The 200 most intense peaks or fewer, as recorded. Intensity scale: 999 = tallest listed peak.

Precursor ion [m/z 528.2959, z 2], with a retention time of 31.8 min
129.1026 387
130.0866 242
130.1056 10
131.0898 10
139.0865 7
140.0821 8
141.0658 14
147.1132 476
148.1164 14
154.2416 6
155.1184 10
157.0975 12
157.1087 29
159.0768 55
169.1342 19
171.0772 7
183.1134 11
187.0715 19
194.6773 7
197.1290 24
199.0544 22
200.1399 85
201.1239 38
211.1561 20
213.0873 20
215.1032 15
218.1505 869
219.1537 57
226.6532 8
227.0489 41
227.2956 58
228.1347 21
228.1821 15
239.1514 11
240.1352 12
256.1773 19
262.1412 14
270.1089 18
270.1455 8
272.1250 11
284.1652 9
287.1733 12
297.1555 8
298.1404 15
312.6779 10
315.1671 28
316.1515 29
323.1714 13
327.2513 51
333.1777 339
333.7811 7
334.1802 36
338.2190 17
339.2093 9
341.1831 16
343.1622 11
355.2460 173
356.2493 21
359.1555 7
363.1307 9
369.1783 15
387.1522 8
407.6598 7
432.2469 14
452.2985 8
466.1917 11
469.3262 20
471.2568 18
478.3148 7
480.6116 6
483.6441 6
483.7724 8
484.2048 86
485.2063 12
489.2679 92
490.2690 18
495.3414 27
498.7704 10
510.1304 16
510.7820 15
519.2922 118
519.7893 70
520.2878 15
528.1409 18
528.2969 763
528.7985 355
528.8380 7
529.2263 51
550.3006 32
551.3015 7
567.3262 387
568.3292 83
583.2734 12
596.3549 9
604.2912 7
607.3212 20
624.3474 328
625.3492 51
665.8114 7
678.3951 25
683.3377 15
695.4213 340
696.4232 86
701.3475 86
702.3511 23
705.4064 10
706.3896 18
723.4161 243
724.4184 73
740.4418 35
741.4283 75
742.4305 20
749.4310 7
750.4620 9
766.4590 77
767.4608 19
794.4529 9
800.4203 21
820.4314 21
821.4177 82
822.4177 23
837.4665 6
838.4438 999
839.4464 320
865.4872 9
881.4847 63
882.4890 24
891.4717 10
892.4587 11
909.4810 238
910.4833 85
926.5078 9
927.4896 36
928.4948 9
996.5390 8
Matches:
* RVVPDGVN(+0.98)AK, probability 0.99
Elemental formula: C45H78N14O15
Matched intensity: 89%
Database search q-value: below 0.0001
Precursor neutral mass: 1054.577 Da
Order taken from the database: R1-V2
Peak assignments:
ion	m/z
y1 +K	147.1132
y2 +A	218.1505
y3 +N(+0.98)	333.1777
y4 +V	432.2469
y5 +G	489.2679
y6 +D	604.2912
y7 +P	701.3475
y8 +V	800.4203
b2 +RV	256.1773
b3 +V	355.2460
b4 +P	452.2985
b5 +D	567.3262
b5^2+	284.1652
b6 +G	624.3474
b6^2+	312.6779
b7 +V	723.4161
b8 +N(+0.98)	838.4438
b9 +A	909.4810
y1-H2O	129.1026
y1-NH3	130.0866
y2-H2O	200.1399
y2-NH3	201.1239
y3-H2O	315.1671
y3-NH3	316.1515
y7-H2O	683.3377
b2-NH3	239.1514
b3-NH3	338.2190
b5-NH3	550.3006
b6-NH3	607.3212
b7-H2O	705.4064
b7-NH3	706.3896
b8-H2O	820.4314
b8-NH3	821.4177
b9-H2O	891.4717
b9-NH3	892.4587
a2	228.1821
a3	327.2513
a6	596.3549
a7	695.4213
a9	881.4847
parent-H2O^2+	519.2922
parent^2+	528.2969
int GV	157.0975
int N(+0.98)A-CO	159.0768
int VP-CO	169.1342
int N(+0.98)A	187.0715
int VP	197.1290
int PD	213.0873
int VN(+0.98)	215.1032
int PDG	270.1089
int DGV	272.1250
int GVN(+0.98)A	343.1622
int VPDG	369.1783
int DGVN(+0.98)	387.1522
int PDGVN(+0.98)	484.2048
y1-H2O M+1	130.1056
y1-NH3 M+1	131.0898
y1 M+1	148.1164
y2 M+1	219.1537
y3 M+1	334.1802
b3 M+1	356.2493
int PDGVN(+0.98) M+1	485.2063
y5 M+1	490.2690
parent-H2O^2+ M+1	519.7893
parent-H2O^2+ M+2	520.2878
parent^2+ M+1	528.7985
b5-NH3 M+1	551.3015
b5 M+1	568.3292
b6 M+1	625.3492
a7 M+1	696.4232
y7 M+1	702.3511
b7 M+1	724.4184
b8-NH3 M+1	822.4177
b8 M+1	839.4464
a9 M+1	882.4890
b9 M+1	910.4833

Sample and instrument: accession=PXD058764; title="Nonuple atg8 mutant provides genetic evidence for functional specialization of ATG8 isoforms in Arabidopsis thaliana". Sample species: Arabidopsis thaliana. Sample details: strain: Col-0; material: seedlings, 7-day-old; extract: streptavidin pull-down of biotinylated proteins, on-bead trypsin digest. The digest was prepared with trypsin. The fragmentation method was HCD, and the measurements were made on Orbitrap Exploris 480.